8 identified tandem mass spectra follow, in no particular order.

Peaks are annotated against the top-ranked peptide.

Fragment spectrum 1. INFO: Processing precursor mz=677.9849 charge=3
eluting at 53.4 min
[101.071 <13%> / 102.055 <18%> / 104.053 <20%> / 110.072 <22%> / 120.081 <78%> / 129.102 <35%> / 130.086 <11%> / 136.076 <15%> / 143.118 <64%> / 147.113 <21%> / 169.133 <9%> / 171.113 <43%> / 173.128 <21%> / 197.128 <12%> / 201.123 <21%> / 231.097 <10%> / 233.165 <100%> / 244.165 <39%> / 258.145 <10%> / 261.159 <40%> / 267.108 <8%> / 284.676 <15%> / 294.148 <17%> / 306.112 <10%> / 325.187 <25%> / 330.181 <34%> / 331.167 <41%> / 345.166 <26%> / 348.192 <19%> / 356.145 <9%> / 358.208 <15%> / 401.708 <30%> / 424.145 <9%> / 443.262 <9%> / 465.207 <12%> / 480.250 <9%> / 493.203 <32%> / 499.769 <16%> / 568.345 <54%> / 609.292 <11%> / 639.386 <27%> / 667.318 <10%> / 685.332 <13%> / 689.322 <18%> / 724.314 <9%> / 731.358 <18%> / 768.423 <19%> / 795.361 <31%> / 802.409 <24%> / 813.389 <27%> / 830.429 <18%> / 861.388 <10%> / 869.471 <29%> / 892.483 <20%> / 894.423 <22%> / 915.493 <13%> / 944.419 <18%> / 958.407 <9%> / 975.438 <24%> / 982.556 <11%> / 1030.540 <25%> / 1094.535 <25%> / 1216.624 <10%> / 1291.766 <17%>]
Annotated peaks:
m/z 147.11: y1
m/z 861.39: y7
m/z 975.44: y8
m/z 231.10: b2
m/z 685.33: b6
m/z 813.39: b7
m/z 944.42: b8
m/z 129.10: y1-H2O
m/z 130.09: y1-NH3
m/z 258.15: y2-H2O
m/z 958.41: y8-NH3
m/z 667.32: b6-H2O
m/z 102.06: a1
m/z 101.07: Q immonium
m/z 104.05: M immonium
m/z 110.07: H immonium
m/z 120.08: F immonium
Assignment: ETFHGLQMINNDQDIEK (90%)

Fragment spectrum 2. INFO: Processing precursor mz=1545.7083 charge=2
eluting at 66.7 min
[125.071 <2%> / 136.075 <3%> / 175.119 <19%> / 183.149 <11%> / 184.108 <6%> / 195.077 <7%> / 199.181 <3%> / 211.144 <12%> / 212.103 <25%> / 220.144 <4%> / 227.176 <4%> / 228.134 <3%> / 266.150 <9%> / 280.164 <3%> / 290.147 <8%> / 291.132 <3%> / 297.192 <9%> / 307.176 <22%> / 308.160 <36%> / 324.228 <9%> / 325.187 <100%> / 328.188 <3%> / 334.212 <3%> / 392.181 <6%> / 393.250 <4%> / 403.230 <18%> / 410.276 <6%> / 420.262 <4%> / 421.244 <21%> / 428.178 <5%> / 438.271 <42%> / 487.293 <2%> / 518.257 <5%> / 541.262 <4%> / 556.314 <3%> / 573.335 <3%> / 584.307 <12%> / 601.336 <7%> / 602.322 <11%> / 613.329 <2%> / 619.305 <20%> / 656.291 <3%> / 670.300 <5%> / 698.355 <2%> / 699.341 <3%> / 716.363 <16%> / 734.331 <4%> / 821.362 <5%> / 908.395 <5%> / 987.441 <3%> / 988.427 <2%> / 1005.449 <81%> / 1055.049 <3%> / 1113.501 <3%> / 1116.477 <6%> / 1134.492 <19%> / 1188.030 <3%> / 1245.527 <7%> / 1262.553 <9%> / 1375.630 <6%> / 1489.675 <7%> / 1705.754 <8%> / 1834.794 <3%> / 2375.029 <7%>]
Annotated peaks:
m/z 175.12: y1
m/z 290.15: y2
m/z 403.23: y3
m/z 518.26: y4
m/z 619.31: y5
m/z 734.33: y6
m/z 821.36: y7
m/z 908.40: y8
m/z 1005.45: y9
m/z 1134.49: y10
m/z 1262.55: y11
m/z 1375.63: y12
m/z 1489.68: y13
m/z 1705.75: y15
m/z 1834.79: y16
m/z 2375.03: y21
m/z 1188.03: y21 2+
m/z 212.10: b2
m/z 325.19: b3
m/z 438.27: b4
m/z 601.34: b5
m/z 716.36: b6
m/z 987.44: y9-H2O
m/z 988.43: y9-NH3
m/z 1116.48: y10-H2O
m/z 195.08: b2-NH3
m/z 307.18: b3-H2O
m/z 308.16: b3-NH3
m/z 420.26: b4-H2O
m/z 421.24: b4-NH3
m/z 584.31: b5-NH3
m/z 698.36: b6-H2O
m/z 699.34: b6-NH3
m/z 184.11: a2
m/z 297.19: a3
m/z 410.28: a4
m/z 573.34: a5
m/z 183.15: int(PI-CO)
m/z 199.18: int(IL-CO)
m/z 211.14: int(PI)
m/z 227.18: int(IL)
m/z 228.13: int(NL)
m/z 324.23: int(PIL)
m/z 392.18: int(LYD)
m/z 428.18: int(PSEN)
m/z 487.29: int(PILY)
m/z 541.26: int(PSENL)
m/z 602.32: int(PILYD)
m/z 670.30: int(PSENLE)
m/z 136.08: Y immonium
Assignment: NPILYDPSENLESENLQEPSSDTDIDR (99%)

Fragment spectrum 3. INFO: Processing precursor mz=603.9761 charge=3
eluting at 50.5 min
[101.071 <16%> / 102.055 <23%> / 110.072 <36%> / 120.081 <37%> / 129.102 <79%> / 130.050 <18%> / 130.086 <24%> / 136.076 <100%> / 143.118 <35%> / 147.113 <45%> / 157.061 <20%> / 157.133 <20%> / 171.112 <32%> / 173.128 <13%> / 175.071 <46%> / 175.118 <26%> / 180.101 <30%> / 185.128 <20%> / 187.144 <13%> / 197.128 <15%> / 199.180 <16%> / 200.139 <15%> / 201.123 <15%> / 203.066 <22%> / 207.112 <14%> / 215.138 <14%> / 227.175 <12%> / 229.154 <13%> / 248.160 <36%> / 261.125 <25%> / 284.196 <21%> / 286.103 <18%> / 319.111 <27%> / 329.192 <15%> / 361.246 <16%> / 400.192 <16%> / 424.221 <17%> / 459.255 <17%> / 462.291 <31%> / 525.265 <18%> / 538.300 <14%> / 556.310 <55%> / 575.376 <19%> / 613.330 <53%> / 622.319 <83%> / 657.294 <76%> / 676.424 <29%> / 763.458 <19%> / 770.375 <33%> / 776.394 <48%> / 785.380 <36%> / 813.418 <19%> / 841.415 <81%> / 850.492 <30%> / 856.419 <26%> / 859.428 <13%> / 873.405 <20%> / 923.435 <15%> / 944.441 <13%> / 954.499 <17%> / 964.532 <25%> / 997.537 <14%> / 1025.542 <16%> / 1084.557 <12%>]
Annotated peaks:
m/z 147.11: y1
m/z 424.22: y4
m/z 525.27: y5
m/z 622.32: y6
m/z 785.38: y7
m/z 856.42: y8
m/z 400.19: b3
m/z 657.29: b5
m/z 770.38: b6
m/z 841.42: b7
m/z 954.50: b8
m/z 1025.54: b9
m/z 129.10: y1-H2O
m/z 130.09: y1-NH3
m/z 813.42: a7
m/z 997.54: a9
m/z 101.07: Q immonium
m/z 102.06: E immonium
m/z 136.08: Y immonium
Assignment: RQDQELALAYPTGGYK (99%)

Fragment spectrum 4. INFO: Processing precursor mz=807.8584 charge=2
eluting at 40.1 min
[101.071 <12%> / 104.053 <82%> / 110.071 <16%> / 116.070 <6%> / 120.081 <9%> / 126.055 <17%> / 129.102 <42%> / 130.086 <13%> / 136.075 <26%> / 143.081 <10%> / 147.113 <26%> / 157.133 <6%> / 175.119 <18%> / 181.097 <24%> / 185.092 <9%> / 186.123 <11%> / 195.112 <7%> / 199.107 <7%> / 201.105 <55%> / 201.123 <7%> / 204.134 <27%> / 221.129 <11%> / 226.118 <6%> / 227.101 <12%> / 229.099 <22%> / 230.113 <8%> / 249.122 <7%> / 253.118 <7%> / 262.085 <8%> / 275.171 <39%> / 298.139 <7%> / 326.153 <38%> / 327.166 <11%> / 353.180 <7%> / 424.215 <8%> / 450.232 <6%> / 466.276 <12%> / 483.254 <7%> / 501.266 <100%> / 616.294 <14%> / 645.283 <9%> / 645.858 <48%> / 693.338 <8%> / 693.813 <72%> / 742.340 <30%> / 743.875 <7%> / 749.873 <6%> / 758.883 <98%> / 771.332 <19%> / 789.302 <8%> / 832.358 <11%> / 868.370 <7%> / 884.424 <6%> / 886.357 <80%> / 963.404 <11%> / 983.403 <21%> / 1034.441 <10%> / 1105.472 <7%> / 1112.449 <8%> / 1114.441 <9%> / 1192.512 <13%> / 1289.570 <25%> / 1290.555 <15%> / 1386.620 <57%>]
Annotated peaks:
m/z 147.11: y1
m/z 204.13: y2
m/z 275.17: y3
m/z 501.27: y5
m/z 616.29: y6
m/z 832.36: y8
m/z 963.40: y9
m/z 1034.44: y10
m/z 1105.47: y11
m/z 1192.51: y12
m/z 1289.57: y13
m/z 645.28: y13 2+
m/z 1386.62: y14
m/z 693.81: y14 2+
m/z 742.34: y15 2+
m/z 229.10: b2
m/z 326.15: b3
m/z 1114.44: b11
m/z 129.10: y1-H2O
m/z 130.09: y1-NH3
m/z 186.12: y2-H2O
m/z 483.25: y5-H2O
m/z 201.11: a2
m/z 143.08: int(AA)
m/z 185.09: int(PS)
m/z 195.11: int(PP)
m/z 199.11: int(PE-CO)
m/z 227.10: int(PE)
m/z 230.11: int(SAA)
m/z 298.14: int(PEA)
m/z 327.17: int(PSAA)
m/z 353.18: int(PPSA)
m/z 424.22: int(PPSAA)
m/z 450.23: int(PPPSA)
m/z 104.05: M immonium
Assignment: MPPPSAAMTDDPEAGK (99%)

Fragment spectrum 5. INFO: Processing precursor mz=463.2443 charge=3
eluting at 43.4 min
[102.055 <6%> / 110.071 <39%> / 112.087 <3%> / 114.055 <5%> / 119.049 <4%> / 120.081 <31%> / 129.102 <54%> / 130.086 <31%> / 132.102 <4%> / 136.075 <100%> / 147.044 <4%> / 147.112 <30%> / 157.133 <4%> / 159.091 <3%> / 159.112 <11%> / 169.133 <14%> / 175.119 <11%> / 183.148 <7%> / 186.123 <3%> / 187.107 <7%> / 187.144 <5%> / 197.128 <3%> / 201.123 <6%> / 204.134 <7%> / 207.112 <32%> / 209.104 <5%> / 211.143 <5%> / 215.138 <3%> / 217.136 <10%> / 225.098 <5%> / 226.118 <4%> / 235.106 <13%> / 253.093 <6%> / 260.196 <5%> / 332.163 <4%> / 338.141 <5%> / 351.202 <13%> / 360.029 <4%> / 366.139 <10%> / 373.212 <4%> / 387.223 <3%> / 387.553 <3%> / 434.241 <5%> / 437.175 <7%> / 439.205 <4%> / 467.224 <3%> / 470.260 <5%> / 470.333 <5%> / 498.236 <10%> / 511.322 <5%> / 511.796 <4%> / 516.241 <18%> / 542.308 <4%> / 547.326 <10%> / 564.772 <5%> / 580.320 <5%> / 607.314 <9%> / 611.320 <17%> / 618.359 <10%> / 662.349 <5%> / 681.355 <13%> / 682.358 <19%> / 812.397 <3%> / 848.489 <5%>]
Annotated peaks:
m/z 147.11: y1
m/z 260.20: y2
m/z 511.32: y5
m/z 511.80: y9 2+
m/z 580.32: y10 2+
m/z 387.22: y10 3+
m/z 114.06: b1
m/z 366.14: b3
m/z 437.18: b4
m/z 439.21: b7 2+
m/z 516.24: b9 2+
m/z 564.77: b10 2+
m/z 129.10: y1-H2O
m/z 130.09: y1-NH3
m/z 338.14: a3
m/z 110.07: H immonium
m/z 112.09: R-NH3 immonium
m/z 120.08: F immonium
m/z 387.55: y10 3+ iso1
Assignment: [+42.0106]-ADHAFHRPGPLK (99%)

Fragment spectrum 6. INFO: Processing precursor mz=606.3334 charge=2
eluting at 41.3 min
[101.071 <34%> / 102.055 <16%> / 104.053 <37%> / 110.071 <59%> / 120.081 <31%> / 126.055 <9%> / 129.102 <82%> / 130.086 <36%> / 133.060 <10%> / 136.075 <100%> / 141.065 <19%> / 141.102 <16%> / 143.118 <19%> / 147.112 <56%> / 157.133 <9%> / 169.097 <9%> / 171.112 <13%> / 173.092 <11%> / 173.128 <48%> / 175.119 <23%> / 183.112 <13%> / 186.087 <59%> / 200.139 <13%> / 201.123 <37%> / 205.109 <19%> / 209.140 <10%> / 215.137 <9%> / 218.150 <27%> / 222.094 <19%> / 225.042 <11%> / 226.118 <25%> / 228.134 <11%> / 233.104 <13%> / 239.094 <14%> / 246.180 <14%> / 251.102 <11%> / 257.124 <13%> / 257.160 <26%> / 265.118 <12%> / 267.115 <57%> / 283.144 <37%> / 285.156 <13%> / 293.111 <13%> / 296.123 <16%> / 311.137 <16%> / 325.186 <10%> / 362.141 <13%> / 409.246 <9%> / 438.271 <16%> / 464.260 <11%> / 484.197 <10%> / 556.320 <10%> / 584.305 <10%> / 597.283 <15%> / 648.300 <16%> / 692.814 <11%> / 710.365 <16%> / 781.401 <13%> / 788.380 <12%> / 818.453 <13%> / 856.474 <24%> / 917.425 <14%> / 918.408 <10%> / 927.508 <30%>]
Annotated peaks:
m/z 147.11: y1
m/z 218.15: y2
m/z 856.47: y8
m/z 927.51: y9
m/z 464.26: y9 2+
m/z 186.09: b3
m/z 285.16: b4
m/z 129.10: y1-H2O
m/z 130.09: y1-NH3
m/z 200.14: y2-H2O
m/z 201.12: y2-NH3
m/z 257.16: a4
m/z 228.13: int(GAV)
m/z 104.05: M immonium
m/z 110.07: H immonium
Assignment: GGAVAGSHMLLAK (90%)

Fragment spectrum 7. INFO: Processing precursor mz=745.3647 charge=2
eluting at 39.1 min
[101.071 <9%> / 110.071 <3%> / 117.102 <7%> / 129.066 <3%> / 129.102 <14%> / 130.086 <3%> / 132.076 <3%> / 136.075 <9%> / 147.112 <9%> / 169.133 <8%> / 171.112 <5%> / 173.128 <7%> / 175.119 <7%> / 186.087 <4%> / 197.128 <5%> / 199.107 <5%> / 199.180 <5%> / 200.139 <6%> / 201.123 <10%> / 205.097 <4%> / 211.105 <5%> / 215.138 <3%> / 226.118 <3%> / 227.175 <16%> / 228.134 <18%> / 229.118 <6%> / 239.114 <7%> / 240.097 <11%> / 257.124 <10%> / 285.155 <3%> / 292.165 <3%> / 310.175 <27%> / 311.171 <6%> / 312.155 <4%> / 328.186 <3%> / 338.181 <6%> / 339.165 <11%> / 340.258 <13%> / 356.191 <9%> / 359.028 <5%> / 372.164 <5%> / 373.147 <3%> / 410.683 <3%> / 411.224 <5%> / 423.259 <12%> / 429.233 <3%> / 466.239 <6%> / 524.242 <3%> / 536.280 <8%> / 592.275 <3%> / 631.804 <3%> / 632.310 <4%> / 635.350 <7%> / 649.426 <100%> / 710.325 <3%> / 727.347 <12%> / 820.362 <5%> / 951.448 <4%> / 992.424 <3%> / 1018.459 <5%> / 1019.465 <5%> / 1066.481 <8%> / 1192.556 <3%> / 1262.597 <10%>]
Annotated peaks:
m/z 175.12: y1
m/z 536.28: y4
m/z 635.35: y5
m/z 951.45: y8
m/z 1066.48: y9
m/z 1262.60: y11
m/z 631.80: y11 2+
m/z 228.13: b2
m/z 211.11: b2-NH3
m/z 200.14: a2
m/z 101.07: Q immonium
m/z 136.08: Y immonium
m/z 632.31: y11 2+ iso1
Assignment: VQPVDNSDVPYTR (99%)

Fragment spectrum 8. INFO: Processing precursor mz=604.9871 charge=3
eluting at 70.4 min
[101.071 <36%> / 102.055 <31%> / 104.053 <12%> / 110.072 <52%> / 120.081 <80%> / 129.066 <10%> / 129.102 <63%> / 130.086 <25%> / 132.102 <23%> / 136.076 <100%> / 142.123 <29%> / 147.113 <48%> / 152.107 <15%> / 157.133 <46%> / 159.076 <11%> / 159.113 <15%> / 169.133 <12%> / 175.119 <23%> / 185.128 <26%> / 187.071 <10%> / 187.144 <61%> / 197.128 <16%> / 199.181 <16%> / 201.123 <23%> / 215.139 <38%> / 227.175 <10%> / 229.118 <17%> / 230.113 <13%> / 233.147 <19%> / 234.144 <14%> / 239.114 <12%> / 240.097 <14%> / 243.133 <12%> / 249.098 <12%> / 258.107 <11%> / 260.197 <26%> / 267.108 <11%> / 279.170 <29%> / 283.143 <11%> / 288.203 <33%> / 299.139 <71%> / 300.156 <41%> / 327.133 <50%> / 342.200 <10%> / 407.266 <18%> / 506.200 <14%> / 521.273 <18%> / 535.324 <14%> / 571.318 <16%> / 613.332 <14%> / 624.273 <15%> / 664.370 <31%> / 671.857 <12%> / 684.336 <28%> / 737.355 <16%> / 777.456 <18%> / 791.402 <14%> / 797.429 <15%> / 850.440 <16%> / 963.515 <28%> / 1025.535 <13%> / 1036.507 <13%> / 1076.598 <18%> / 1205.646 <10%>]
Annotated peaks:
m/z 147.11: y1
m/z 260.20: y2
m/z 407.27: y3
m/z 535.32: y4
m/z 664.37: y5
m/z 777.46: y6
m/z 963.52: y8
m/z 1076.60: y9
m/z 1205.65: y10
m/z 671.86: y11 2+
m/z 215.14: b2
m/z 737.36: b6
m/z 850.44: b7
m/z 1036.51: b9
m/z 129.10: y1-H2O
m/z 130.09: y1-NH3
m/z 791.40: y13-NH3 2+
m/z 197.13: b2-H2O
m/z 187.14: a2
m/z 300.16: int(ELG)
m/z 101.07: Q immonium
m/z 102.06: E immonium
m/z 110.07: H immonium
m/z 120.08: F immonium
Assignment: LTQQHELGEIEQFLK (99%)

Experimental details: Organism(s): Drosophila melanogaster. The protease used was trypsin. Fragmentation was carried out by HCD, with Q Exactive as the instrument.